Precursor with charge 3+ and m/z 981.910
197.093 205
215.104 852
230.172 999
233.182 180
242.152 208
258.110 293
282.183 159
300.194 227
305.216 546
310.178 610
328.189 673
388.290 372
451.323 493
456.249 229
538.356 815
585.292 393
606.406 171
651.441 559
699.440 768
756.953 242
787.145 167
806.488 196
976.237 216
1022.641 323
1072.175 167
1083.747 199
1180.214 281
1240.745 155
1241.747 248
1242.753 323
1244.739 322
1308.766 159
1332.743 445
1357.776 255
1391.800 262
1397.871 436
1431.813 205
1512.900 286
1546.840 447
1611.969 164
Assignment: (+42.01)-ATLQESEVK(+304.21)VDGEQK(+304.21)LSK(+304.21) (99%)
Formula: C110[13C]21H222N26[15N]6O42 | Theoretical neutral mass: 2942.6746 Da | Matched intensity: 78% | Backbone bonds with an ion: 14 of 17 | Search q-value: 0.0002 | Organism: Mus musculus | Observed mass: 2942.708 Da | Order not shown by the fragments: A1-T2, S6-E7, G12-E13
Interpreted peaks: 451.323 [y1], 538.356 [y2], 651.441 [y3], 1083.747 [y4], 606.406 [y5^2], 1397.871 [y7], 699.440 [y7^2], 1512.900 [y8], 756.953 [y8^2], 1611.969 [y9], 806.488 [y9^2], 1022.641 [y10^2], 1072.175 [y11^2], 1180.214 [y13^2], 1244.739 [y14^2], 1308.766 [y15^2], 215.104 [b2], 328.189 [b3], 456.249 [b4], 585.292 [b5], 1332.743 [b9], 1431.813 [b10], 1546.840 [b11], 197.093 [b2-18], 310.178 [b3-18], 300.194 [a3], 976.237 [precursor-17^3], 242.152 [int. LQ], 258.110 [int. QE], 305.216 [cleaved tag]

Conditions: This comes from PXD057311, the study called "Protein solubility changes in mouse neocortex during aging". organism=Mus musculus. Experimental condition: run type: fraction series; material: neocortex; fraction: basic pH fraction 64. Proteolytic enzyme: trypsin. Fragment spectra were generated by HCD and measured on Orbitrap Exploris 480.